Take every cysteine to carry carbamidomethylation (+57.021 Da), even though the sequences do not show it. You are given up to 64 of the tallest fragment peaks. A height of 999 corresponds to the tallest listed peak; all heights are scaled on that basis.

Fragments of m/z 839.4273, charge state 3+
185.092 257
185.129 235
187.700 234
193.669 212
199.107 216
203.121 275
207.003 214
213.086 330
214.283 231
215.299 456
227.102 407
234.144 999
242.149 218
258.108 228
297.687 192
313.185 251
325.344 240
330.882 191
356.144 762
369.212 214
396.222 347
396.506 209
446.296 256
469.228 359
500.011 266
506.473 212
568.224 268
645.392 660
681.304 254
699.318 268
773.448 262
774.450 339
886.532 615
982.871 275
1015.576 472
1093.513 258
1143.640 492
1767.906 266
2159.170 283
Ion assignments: 234.14 -> y_2 | 356.14 -> PEE internal | 645.39 -> y_6 | 886.53 -> y_8 | 1143.64 -> y_10 | 1015.58 -> y_9 | 469.23 -> PEEL internal | 213.09 -> b_2-18 | 568.22 -> b_5-18 | 699.32 -> b_6 | 773.45 -> y_7 | 446.30 -> y_4 | 681.30 -> b_6-18 | 313.19 -> LQA internal
Peptide matches:
* ETPEELTSASSQLQELQAQLVSK	probable, 90%
Modified residues: none
Chemical formula: C106H178N28O42
Monoisotopic mass: 2515.2653 Da
Matched intensity: 49%
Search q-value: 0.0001
Source protein: Kinectin 1 (KTN1, A0A671USX8)
Protein's organism: Sparus aurata
Observed mass: 2515.260 Da
Order taken from the database: E1-L6, T7-L13, A18-Q19, L20-V21, S22-K23

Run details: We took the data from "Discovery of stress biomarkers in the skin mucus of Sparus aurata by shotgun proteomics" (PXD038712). organism=Sparus aurata. Conditions of this sample: material: skin mucus; treatment: hypoxia. Proteins were digested with trypsin. The instrument used was Q Exactive.